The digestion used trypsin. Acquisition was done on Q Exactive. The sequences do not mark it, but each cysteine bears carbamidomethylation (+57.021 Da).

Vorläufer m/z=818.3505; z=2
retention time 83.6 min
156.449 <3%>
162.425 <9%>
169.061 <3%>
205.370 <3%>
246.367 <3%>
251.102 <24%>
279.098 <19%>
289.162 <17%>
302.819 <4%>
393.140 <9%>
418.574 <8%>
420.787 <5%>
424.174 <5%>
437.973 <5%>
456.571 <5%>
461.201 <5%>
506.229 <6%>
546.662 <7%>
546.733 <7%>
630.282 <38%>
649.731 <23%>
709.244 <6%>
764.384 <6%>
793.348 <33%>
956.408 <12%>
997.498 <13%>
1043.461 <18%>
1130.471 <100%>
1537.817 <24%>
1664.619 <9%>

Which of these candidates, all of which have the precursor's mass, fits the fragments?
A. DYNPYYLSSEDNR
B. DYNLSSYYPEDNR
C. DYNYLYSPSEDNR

Choose B, DYNLSSYYPEDNR.

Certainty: 99%
Ion assignments: a2 251.102, b2 279.098, y2 289.162, b3 393.140, b4 506.229, y5 630.282, y6 793.348, y7 956.408, y8 1043.461, y9 1130.471